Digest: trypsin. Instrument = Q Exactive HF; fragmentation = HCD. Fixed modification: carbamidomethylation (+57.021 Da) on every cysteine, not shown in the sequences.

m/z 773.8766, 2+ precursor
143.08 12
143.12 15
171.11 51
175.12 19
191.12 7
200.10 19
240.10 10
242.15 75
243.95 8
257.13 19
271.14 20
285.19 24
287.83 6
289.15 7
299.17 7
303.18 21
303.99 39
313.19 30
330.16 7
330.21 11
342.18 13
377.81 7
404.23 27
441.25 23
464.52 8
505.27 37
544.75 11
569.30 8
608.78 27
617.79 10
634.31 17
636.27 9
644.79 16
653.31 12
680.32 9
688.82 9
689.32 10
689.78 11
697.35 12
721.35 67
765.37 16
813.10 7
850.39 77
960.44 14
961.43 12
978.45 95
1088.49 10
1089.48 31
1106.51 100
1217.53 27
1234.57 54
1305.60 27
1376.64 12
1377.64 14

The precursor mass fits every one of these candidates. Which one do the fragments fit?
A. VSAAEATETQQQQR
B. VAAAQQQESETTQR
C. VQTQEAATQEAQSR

B, peptide VAAAQQQESETTQR.

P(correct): 99%
Labelled peaks:
internal-AA	143.08
a2	143.12
b2	171.11
y1	175.12
internal-AQ	200.10
b3	242.15
internal-QQ	257.13
internal-AAQ	271.14
a4	285.19
y2	303.18
b4	313.19
internal-AAAQ	342.18
y3	404.23
b5	441.25
y4	505.27
y9-18^2	544.75
b6	569.30
y10-18^2	608.78
y10^2	617.79
y5	634.31
y11-17^2	644.79
y11^2	653.31
y12^2	688.82
y12^2 iso1	689.32
b7	697.35
y6	721.35
prec-17^2	765.37
y7	850.39
y8-18	960.44
y8-17	961.43
y8	978.45
y9-18	1088.49
y9-17	1089.48
y9	1106.51
y10-17	1217.53
y10	1234.57
y11	1305.60
y12	1376.64
y12 iso1	1377.64